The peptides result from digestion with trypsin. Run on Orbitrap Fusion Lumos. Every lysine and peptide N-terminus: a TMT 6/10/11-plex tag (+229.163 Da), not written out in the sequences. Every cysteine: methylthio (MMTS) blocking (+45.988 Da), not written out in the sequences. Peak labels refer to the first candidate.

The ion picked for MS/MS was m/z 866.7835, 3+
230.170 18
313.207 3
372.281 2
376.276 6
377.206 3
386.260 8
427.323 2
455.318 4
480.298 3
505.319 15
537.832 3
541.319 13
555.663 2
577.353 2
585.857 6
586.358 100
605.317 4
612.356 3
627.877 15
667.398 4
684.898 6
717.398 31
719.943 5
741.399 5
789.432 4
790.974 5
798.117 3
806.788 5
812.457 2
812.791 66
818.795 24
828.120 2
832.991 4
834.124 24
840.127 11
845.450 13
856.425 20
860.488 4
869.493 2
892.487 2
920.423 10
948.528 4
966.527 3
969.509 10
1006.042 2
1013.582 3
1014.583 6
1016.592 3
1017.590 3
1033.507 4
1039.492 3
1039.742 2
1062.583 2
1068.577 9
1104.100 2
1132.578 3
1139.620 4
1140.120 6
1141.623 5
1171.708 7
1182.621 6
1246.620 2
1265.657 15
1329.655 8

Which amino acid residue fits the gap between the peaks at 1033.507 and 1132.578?
Peak-to-peak difference 99.071; matches valine (V), residue mass 99.068.

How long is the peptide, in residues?
16 residues long.

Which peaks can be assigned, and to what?
y1 (376.276), y2 (505.319), y4 (717.398), y5++ (537.832), y6 (1171.708), y6++ (586.358), b1 (377.206), b3 (605.317), b6 (920.423), b7 (1033.507), b8 (1132.578), b9 (1246.620), y6-H2O++ (577.353), y7-H3PO4++ (627.877), y8-H3PO4++ (684.898), y10-H3PO4++ (790.974), y13-H3PO4++ (948.528), y14-H3PO4++ (1006.042), y15-H3PO4++ (1062.583), b3-CH4SO (541.319), b4-CH4SO (612.356), b5-CH4SO (741.399), b6-CH4SO (856.425), b7-CH4SO (969.509), b8-CH4SO (1068.577), b9-CH4SO (1182.621), b10-H3PO4 (1329.655), b12-H3PO4++ (892.487), parent-H3PO4+++ (834.124), parent-CH4SO+++ (845.450), internal-PK-CO (427.323), internal-PK (455.318), internal-PKPD (667.398), whole tag (230.170)

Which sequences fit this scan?
* M[Oxidation]LDAEDIVNT[Phospho]PKPDEK (high)

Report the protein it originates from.
Alpha-actinin-3 (Actn3, O88990), residues 234 to 249.